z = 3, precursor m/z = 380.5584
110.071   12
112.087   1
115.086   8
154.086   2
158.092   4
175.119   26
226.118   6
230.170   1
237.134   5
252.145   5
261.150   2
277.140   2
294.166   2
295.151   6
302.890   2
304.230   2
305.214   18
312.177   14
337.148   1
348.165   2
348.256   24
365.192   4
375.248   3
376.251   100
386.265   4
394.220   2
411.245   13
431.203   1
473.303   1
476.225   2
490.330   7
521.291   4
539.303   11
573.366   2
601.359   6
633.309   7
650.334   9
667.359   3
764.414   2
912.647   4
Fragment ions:
mz,ion
175.119,y1
312.177,y2
411.245,y3
539.303,y4
667.359,y5
764.414,y6
376.251,b1
473.303,b2
601.359,b3
158.092,y1-NH3
294.166,y2-H2O
295.151,y2-NH3
394.220,y3-NH3
521.291,y4-H2O
650.334,y5-NH3
348.256,a1
573.366,a3
226.118,internal PQ
237.134,internal VH
365.192,internal QVH
110.071,immonium H
112.087,immonium R-NH3
305.214,whole tag
Peptide matches: {"[TMTpro]-APQQVHR": "secure, 99%"}
Mods: a TMTpro tag on the N-terminus | Monoisotopic mass: 1138.6532 Da | Explained intensity: 83% | Backbone bonds with an ion: 6 of 6 | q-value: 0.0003 | Protein's organism: Mus musculus | Observed mass: 1138.653 Da

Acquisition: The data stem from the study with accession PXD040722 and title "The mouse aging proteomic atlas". The sample was taken from Mus musculus. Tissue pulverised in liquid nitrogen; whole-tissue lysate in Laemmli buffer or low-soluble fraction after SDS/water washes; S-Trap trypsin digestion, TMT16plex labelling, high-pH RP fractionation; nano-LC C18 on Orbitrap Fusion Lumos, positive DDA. Conditions of this sample: strain: C57BL/6J; genotype: wild type; mixed in run: ages 6, 15, 24 and 30 months. The proteins were cleaved with trypsin. The mass spectrometer was Orbitrap Fusion Lumos.